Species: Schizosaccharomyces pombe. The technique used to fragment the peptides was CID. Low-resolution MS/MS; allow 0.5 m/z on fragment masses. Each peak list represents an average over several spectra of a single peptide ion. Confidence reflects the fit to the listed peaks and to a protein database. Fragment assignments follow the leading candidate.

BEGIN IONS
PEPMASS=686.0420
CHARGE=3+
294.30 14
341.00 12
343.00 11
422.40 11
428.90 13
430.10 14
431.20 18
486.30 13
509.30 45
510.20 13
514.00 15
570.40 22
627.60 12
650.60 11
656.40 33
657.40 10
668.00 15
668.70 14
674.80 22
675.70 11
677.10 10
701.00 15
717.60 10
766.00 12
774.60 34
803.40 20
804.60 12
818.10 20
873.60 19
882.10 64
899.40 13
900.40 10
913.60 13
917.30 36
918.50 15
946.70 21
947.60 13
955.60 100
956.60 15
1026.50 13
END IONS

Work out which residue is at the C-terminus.
Lysine [K].

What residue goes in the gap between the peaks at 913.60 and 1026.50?
The spacing of 112.90 matches leucine or isoleucine (L/I), whose residue mass is 113.08.

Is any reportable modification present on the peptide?
No, none.

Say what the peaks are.
b16^2 955.60; b15^2 882.10; y4 509.30; y7 917.30; b13^2 774.60; y5 656.40; b10^2 570.40; b16-H2O^2 946.70; y6 803.40; b14^2 818.10; b9^2 514.00; b12^2 701.00; y2 294.30; y4+i 510.20; y7-H2O 899.40; b9 1026.50; b8 913.60; b11^2 627.60; y6+i 804.60; y3 422.40; y5+i 657.40

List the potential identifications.
KENVISLELLNFFSQFK
ID confidence: confident

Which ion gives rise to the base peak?
m/z 955.60 is identified as b16^2, representing the first 16 residues (KENVISLELLNFFSQF), charge 2+.

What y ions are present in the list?
y2, y3, y4, y5, y6 and y7.

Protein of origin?
Intermembrane lipid transfer protein vps1302 (vps1302, O42926), residues 489 to 505.

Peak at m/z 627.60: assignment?
The m/z 627.60 peak is b11^2, meaning the first 11 residues (KENVISLELLN), charge 2+.